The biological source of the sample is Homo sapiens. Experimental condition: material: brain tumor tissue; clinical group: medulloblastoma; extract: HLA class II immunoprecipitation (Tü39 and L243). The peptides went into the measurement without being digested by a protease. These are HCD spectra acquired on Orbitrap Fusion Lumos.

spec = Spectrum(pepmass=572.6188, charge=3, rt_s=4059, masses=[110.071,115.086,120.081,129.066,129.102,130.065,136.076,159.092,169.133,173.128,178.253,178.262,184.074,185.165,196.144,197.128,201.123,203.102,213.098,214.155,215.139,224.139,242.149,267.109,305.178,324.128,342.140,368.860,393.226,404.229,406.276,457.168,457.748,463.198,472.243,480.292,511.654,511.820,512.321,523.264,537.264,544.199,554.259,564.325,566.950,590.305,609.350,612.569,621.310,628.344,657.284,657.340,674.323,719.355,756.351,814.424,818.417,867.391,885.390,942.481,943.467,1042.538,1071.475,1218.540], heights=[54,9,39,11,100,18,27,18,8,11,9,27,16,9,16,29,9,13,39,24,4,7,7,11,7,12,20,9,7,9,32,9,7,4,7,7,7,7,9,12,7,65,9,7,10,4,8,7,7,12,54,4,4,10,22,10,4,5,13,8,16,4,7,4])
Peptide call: QIGAKFWEVISDEHG
Posterior probability: 99%
Other contenders: none close
PTMs: none
Theoretical neutral mass: 1714.8315 Da
Precursor mass error: +1.8 ppm
Share of listed intensity explained: 52%
Order taken from the database: Q1-I2, G3-K5, H14-G15
Peak annotations: {"213.098": "y2", "342.140": "y3", "457.168": "y4", "544.199": "y5", "657.284": "y6", "756.351": "y7", "885.390": "y8", "1071.475": "y9", "1218.540": "y10", "242.149": "b2", "324.128": "y3-H2O", "867.391": "y8-H2O", "224.139": "b2-H2O", "480.292": "b5-H2O", "628.344": "b6-NH3", "814.424": "b7-NH3", "942.481": "b8-H2O", "943.467": "b8-NH3", "1042.538": "b9-NH3", "214.155": "a2", "129.066": "int. GA", "173.128": "int. IS-CO", "201.123": "int. IS", "267.109": "int. EH", "404.229": "int. GAKF", "463.198": "int. FWE", "110.071": "imm H", "120.081": "imm F", "159.092": "imm W"}